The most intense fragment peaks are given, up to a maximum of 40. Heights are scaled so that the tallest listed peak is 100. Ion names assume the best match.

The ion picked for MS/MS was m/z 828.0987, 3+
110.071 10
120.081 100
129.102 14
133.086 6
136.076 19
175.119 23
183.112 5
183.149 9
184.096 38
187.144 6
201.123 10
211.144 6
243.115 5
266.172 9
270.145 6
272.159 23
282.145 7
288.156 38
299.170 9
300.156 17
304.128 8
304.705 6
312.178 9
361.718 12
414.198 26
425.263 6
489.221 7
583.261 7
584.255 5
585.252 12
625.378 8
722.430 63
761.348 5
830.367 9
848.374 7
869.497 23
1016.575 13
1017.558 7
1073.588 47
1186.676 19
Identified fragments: 110.071 imm(H), 120.081 imm(F), 136.076 imm(Y), 175.119 y1, 201.123 a1, 272.159 a2, 282.145 b2-H2O, 300.156 b2, 312.178 y2, 361.718 y6^2+, 414.198 b3, 425.263 y3, 489.221 b8-H2O^2+, 583.261 b10-H2O^2+, 625.378 y5, 722.430 y6, 761.348 b6, 830.367 b7-H2O, 848.374 b7, 869.497 y7, 1016.575 y8, 1073.588 y9, 1186.676 y10
Peptide call: K(+100.02)ANPYSSFSTLLGFFPSIIHR (highly likely)
Chemical formula: C117H172N28O32 | Residues the ladder does not order: K1-A2, P4-S6, F8-L11, S17-I18

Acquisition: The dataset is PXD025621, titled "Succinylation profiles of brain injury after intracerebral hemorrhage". Species sampled: Mus musculus. Cleavage enzyme: trypsin. The fragmentation method was HCD, and the measurements were made on Q Exactive HF.